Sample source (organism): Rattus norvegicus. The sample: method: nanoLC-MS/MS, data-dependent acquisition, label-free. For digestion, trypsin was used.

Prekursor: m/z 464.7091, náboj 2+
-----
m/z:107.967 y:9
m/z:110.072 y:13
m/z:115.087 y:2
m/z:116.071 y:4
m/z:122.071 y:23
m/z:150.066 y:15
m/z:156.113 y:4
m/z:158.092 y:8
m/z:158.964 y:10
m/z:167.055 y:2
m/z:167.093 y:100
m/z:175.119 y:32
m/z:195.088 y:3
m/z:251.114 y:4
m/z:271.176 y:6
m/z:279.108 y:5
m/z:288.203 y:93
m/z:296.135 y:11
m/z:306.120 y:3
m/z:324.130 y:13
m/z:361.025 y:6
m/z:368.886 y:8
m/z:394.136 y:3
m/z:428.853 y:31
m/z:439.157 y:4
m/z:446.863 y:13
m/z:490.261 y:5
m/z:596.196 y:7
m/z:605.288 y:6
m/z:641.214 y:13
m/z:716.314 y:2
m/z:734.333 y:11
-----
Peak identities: 175.119 y1 | 288.203 y2 | 490.261 y4 | 605.288 y5 | 734.333 y6 | 195.088 b1 | 324.130 b2 | 439.157 b3 | 641.214 b5 | 158.092 y1-NH3 | 271.176 y2-NH3 | 716.314 y6-H2O | 306.120 b2-H2O | 167.093 a1 | 296.135 a2 | 110.072 immonium H
Candidate peptides:
1) [+57.0215]-HEDSDIR, probability 55%
2) H[+57.0215]EDSDIR, probability 35%
Same sequence; the site is what is uncertain.
Protein: Beta-glucuronidase (Gusb, P06760) | Species: Rattus norvegicus | Observed mass: 927.404 Da